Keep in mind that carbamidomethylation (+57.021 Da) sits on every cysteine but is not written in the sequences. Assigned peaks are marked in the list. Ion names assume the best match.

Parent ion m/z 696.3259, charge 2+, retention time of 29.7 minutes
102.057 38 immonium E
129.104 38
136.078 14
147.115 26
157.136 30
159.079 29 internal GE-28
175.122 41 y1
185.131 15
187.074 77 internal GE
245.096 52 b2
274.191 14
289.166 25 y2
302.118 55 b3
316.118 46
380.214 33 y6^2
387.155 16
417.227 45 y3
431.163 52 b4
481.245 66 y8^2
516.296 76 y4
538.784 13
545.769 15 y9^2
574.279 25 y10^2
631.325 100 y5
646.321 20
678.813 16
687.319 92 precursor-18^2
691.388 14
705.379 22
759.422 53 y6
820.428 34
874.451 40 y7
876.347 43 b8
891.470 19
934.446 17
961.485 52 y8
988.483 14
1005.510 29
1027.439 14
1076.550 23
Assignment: FN(-nh3)GESDKDVQNR
ID confidence: 75%
Could also be: none
Precursor neutral mass: 1390.637 Da

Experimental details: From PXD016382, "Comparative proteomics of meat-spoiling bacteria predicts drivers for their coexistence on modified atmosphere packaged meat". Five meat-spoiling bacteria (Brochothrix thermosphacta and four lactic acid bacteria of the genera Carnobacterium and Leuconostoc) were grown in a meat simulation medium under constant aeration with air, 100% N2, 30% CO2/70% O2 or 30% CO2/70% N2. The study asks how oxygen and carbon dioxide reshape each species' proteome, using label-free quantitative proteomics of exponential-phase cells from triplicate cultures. Experimental condition: material: bacterial cells; medium: meat simulation medium; time: exponential growth phase. Protease used: trypsin. Data were collected with HCD fragmentation on Q Exactive HF-X.